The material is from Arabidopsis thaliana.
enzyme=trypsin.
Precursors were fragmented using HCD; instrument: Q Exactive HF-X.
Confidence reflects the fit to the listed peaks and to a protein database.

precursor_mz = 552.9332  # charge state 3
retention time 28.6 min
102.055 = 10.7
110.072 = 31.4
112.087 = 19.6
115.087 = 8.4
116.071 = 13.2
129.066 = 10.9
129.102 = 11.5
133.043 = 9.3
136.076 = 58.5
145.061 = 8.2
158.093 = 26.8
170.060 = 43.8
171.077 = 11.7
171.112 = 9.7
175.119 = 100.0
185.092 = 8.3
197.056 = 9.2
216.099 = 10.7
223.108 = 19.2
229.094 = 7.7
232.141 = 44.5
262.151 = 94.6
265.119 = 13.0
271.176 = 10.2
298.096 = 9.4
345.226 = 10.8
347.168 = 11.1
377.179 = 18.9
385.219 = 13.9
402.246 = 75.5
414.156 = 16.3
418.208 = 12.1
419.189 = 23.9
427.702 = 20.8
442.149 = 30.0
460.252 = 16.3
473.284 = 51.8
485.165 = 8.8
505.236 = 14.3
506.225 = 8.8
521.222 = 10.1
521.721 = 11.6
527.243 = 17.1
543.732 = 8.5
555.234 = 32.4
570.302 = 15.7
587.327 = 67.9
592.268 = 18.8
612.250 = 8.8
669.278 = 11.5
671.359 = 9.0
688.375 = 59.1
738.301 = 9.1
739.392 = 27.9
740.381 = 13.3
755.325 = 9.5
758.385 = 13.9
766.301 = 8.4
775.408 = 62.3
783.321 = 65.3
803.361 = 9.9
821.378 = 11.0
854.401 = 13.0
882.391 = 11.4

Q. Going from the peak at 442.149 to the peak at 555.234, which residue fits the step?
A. The interval measures 113.085 and matches leucine or isoleucine (L/I), residue mass 113.084.

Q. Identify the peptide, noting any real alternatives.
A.
- GSC[+57.0215]HIGGNVSTNAGGLR (confident, 99%)

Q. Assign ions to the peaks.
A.
110.072 → immonium H
112.087 → immonium R-NH3
129.066 → int AG
133.043 → immonium C(cam)
145.061 → b2
158.093 → y1-NH3
171.112 → int IG
175.119 → y1
216.099 → int TN
229.094 → int GGN
271.176 → y2-NH3
298.096 → int C[+57.0215]H
345.226 → y3
385.219 → y4-NH3
402.246 → y4
414.156 → a4
442.149 → b4
473.284 → y5
527.243 → a5
555.234 → b5
570.302 → y6-NH3
587.327 → y6
669.278 → b7
688.375 → y7
755.325 → a8
758.385 → y8-NH3
766.301 → b8-NH3
775.408 → y8
783.321 → b8
854.401 → a9
882.391 → b9

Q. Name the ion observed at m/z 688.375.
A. For m/z 688.375, the assignment is y7: the last 7 residues (TNAGGLR), charge 1+.

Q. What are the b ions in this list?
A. b2, b4, b5, b7, b8 and b9.

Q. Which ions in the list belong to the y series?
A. y1, y3, y4, y5, y6, y7 and y8.